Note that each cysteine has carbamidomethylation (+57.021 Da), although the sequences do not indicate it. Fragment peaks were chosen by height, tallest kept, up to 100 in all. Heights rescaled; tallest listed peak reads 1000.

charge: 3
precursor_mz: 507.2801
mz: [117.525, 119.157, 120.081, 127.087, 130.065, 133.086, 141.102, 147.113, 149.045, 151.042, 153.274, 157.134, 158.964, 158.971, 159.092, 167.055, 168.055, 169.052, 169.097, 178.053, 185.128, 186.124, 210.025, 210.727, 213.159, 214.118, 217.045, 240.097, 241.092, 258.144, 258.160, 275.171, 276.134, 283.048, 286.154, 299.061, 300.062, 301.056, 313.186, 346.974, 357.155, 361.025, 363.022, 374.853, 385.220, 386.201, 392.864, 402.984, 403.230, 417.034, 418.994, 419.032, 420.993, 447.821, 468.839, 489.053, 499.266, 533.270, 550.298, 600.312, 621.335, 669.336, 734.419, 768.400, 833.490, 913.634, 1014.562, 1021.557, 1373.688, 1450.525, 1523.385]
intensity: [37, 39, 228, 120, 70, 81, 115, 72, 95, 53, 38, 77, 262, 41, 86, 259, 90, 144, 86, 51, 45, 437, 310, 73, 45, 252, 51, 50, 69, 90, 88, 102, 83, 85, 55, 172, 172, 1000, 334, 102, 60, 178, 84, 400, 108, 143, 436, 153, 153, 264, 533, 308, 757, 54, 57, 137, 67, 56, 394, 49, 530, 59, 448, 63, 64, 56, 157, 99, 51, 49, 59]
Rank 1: NVVWTSVLAFQQK
Posterior probability: 99%
Elemental formula: C71H110N18O19
Calculated mass: 1518.8195 Da
Protein: Putative streptogramin lyase (NVIE_003330, A0A060HCR5)
Protein's organism: Nitrososphaera viennensis
Residues whose order the peaks leave open: N1-V2
Marked peaks:
y5 621.335
y6 734.419
a2 186.124
y4 550.298
b3 313.186
b2 214.118
immonium F 120.081
y3 403.230
y3-NH3 386.201
y3-H2O 385.220
y2 275.171
y9 1021.557
y2-NH3 258.144
immonium W 159.092
y1 147.113
b4 499.266
y7 833.490
b7-H2O 768.400
b6-H2O 669.336
y4-NH3 533.270
b5 600.312

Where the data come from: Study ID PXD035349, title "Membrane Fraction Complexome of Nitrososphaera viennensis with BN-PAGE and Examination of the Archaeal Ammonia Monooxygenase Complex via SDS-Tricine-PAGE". Organism(s): Nitrososphaera viennensis EN76. Experimental condition: strain: EN76; material: membrane fraction; medium: freshwater medium with ammonium chloride and pyruvate; setting: continuous bioreactor culture; extract: n-dodecyl-beta-D-maltoside solubilised membrane proteins, gel bands. Digested with trypsin. Instrument | Q Exactive HF. These are deconvoluted peaks, so an ion of higher charge, the precursor included, can appear at its 1+ m/z.